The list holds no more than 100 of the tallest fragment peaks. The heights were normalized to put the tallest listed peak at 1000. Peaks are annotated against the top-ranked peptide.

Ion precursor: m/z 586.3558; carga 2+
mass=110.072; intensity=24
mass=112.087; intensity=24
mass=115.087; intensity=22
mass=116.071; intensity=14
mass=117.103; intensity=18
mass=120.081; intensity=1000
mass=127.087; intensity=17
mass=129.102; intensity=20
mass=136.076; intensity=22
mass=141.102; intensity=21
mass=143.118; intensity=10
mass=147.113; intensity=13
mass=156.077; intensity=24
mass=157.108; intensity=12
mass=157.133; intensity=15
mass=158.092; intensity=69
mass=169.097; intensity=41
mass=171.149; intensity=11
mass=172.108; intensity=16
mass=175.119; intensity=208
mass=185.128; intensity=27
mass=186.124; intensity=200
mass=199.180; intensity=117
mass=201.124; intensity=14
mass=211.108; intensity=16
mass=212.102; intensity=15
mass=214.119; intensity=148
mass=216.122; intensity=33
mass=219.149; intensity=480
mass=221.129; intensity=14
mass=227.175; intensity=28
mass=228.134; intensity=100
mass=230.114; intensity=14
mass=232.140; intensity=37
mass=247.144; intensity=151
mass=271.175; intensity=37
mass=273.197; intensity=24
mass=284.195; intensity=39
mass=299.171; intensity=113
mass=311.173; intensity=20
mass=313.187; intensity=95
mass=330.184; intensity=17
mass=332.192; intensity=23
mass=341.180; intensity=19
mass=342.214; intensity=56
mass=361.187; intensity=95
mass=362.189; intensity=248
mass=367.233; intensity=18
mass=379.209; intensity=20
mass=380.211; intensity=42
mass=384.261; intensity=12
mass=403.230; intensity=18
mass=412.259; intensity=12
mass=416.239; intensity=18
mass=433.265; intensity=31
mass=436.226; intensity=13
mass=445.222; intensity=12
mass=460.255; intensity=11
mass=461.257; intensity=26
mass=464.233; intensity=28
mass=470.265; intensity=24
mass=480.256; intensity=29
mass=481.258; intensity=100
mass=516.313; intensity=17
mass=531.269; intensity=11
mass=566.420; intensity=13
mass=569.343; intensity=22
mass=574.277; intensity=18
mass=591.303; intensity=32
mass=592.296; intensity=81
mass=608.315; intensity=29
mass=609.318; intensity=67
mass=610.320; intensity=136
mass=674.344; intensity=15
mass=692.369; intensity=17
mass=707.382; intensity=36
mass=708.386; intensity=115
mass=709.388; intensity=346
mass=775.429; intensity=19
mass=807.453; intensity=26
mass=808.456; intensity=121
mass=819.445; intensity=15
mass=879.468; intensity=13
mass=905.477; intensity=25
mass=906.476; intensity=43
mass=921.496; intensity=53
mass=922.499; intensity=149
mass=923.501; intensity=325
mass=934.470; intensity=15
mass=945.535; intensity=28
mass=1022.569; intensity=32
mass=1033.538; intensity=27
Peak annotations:
ion	m/z
y1-18	129.102
y1	147.113
a2	199.180
y2-17	201.124
b2	227.175
b3	284.195
y3	332.192
y8-18^2+	379.209
y4	403.230
y5	516.313
y8	775.429
y10	945.535
ID: IIGLSTALANAK
Confidence in the match: highly likely
Other contenders: none
Precursor mass error: -0.2 ppm; Bond coverage: 7 of 11; Measured neutral mass: 1170.697 Da; Order taken from the database: S5-A7, N10-A11

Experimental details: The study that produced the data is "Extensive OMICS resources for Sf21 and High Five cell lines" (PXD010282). Species in the dataset: Spodoptera frugiperda and Trichoplusia ni. Sample conditions: strain: Sf21; material: cells; extract: tryptic peptides, high pH reversed-phase prefractionated; method: MaxQuant Andromeda peak list, HCD FTMS. Proteolysis: trypsin. Processing: isotope clusters collapsed and converted to charge 1; other peaks left as measured.